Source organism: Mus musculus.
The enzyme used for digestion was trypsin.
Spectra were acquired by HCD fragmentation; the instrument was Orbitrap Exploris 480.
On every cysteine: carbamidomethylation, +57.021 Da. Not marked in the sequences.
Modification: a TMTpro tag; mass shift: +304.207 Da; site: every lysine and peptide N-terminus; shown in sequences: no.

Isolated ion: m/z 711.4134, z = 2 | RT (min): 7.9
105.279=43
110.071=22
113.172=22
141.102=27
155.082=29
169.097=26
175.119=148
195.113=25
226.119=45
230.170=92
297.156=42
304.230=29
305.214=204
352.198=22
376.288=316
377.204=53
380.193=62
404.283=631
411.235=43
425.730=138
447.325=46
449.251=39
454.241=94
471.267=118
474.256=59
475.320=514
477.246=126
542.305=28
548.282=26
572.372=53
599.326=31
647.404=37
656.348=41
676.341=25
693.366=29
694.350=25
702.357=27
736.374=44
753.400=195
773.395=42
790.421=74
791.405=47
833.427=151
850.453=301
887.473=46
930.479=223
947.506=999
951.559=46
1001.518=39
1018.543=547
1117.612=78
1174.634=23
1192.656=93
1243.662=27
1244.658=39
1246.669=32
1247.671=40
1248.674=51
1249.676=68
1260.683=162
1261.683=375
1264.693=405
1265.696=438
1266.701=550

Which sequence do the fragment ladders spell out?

The precursor has m/z 711.4134 and charge 2+, which gives a neutral mass of 1420.812 Da.

The y-ion series, read from the C-terminus, with a start of 19.018 (water plus a proton):
y1 175.119: +156.101 = R
y(n) 471.267: +296.148 = a gap, left open
y(n) 542.305: +71.038 = A
y(n) 599.326: +57.021 = G
y(n) 656.348: +57.022 = G
y(n) 753.400: +97.052 = P
y(n) 850.453: +97.053 = P
y(n) 947.506: +97.053 = P
y(n) 1018.543: +71.037 = A
From the last y ion up to MH+: 403.28 = V with the terminal +304.21

Reading from the N-terminal end, the b series starts at a proton (1.007):
b1 404.283: +403.276 = V with the terminal +304.21
b2 475.320: +71.037 = A
b3 572.372: +97.052 = P
b(n) 951.559: +379.187 = a gap, left open

Reading, N- to C-terminus: VAPPPGGA[gap 296.148]R (unresolved stretches are given as masses).

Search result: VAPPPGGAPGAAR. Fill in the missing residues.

Gap 296.148 -> PGAA (296.148)
Calculated mass 1420.811 Da; observed 1420.812 Da.

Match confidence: very strong
Peak annotations: y1 +R = 175.119; y5 = 471.267; y6 +A = 542.305; y7 +G = 599.326; y8 +G = 656.348; y9 +P = 753.400; y9 2+ = 377.204; y10 +P = 850.453; y10 2+ = 425.730; y11 +P = 947.506; y11 2+ = 474.256; y12 +A = 1018.543; b1 +V = 404.283; b2 +A = 475.320; b3 +P = 572.372; b8 = 951.559; y5-NH3 = 454.241; y9-NH3 = 736.374; y10-NH3 = 833.427; y11-NH3 = 930.479; y12-NH3 = 1001.518; a1 = 376.288; a2 = 447.325; int(AP-CO) = 141.102; int(PG) = 155.082; int(AP) = 169.097; int(PP) = 195.113; int(GAP) = 226.119; int(APGA) = 297.156; int(PPGGA) = 380.193; int(PPPGGA) = 477.246; intact tag = 305.214